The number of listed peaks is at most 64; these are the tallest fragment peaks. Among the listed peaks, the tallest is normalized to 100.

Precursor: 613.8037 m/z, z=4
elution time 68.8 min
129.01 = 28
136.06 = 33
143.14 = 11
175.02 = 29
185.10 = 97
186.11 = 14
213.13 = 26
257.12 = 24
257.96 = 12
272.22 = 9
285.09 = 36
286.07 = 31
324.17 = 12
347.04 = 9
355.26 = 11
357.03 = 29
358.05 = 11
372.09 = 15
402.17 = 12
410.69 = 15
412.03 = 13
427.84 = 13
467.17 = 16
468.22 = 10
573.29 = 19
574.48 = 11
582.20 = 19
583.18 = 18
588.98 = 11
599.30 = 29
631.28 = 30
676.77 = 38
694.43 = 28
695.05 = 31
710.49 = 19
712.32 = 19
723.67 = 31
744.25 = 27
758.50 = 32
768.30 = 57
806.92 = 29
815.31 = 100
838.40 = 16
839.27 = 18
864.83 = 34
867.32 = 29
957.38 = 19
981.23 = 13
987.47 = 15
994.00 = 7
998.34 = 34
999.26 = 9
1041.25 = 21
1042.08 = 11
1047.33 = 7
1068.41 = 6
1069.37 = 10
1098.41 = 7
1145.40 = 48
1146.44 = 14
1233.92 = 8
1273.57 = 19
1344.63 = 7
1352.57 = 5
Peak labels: y(1) 175.02, y(3) 467.17, y(4) 582.20, y(5) 710.49, y(6) 838.40, y(15)^2+ 957.38, y(17)^2+ 1041.25, y(17)^3+ 694.43, y(18)^3+ 723.67, b(2) 285.09, b(2)^2+ 143.14, b(3) 372.09, b(12) 1352.57, b(12)^2+ 676.77, b(13)^2+ 758.50, a(2) 257.12, imm Y 136.06
Peptide call: HFSPADAERVLEYVQKDYER (high, 99%)
PTMs: none | Mass error: +1.6 ppm | Measured neutral mass: 2451.186 Da

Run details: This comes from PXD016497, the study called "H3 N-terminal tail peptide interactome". The sample is from Xenopus laevis. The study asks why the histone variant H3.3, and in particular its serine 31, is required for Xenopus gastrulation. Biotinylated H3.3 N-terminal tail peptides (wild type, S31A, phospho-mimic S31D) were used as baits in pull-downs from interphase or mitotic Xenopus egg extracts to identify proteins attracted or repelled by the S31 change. The sample: material: egg extract; extract: biotinylated H3.3 N-terminal tail peptide pull-down, streptavidin beads. Protease for the digest: trypsin. Fragment spectra were generated by HCD and measured on Orbitrap Fusion. Fragments were measured at unit resolution, so match them within 0.5 m/z.